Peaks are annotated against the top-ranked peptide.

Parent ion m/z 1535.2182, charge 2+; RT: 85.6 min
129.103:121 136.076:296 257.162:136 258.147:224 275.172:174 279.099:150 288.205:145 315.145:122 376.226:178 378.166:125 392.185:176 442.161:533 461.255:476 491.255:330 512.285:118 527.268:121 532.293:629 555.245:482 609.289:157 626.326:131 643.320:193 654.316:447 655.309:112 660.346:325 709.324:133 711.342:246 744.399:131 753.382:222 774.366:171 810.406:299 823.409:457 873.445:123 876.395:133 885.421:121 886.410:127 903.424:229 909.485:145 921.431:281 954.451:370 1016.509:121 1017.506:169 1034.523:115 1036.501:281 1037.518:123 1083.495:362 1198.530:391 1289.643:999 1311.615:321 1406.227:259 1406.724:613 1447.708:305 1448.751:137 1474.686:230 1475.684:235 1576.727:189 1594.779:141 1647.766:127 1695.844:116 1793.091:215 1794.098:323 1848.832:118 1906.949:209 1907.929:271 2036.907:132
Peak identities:
y2+ +QK 275.17
y3+ +W 461.26
y4+ +A 532.29
y5+ +Q 660.35
y6+ +Y 823.41
y7+ +M 954.45
y8+ +E 1083.50
y9+ +D 1198.53
y10+ +I 1311.62
y11+ +Y 1474.69
b8+ 774.37
b9+ +F 921.43
b10+ +L 1034.52
y1-H2O+ 129.10
y2-H2O+ 257.16
y2-NH3+ 258.15
y5-NH3+ 643.32
b9-H2O+ 903.42
b10-H2O+ 1016.51
b10-NH3+ 1017.51
int YID 392.19
imm. Y 136.08
y11+ M+1 1475.68
Assignment: LATTGTDNFLSTSNATYIDEMYQAWQK
Estimated confidence: 0.99
Modified residues: none
Precursor mass error: +4.7 ppm
Bond coverage: 13 of 26
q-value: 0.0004
Protein: 2-oxoglutarate dehydrogenase, mitochondrial (KGD1, P20967)
Residues: 36-62
Taxon: Saccharomyces cerevisiae
Observed mass: 3068.422 Da
Stretches of unproven order: L1-N8, S11-T16, Q26-K27

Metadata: The specimen is from Saccharomyces cerevisiae. The study screens AMPylated (and phosphorylated) proteins in yeast mitochondria from wild-type cells and cells lacking the SelO-family AMPylase Fmp40. Percoll-purified mitochondria from both strains were analysed label-free, alongside Trx3-myc pull-downs from both backgrounds. A role for Atp16 serine 29 modification in ATP synthase coupling was then tested with point mutants. Sample conditions: material: mitochondria; genotype: wild type; method: Orbitrap Exploris 480, DDA positive mode. enzyme=trypsin. The method of fragmentation was HCD.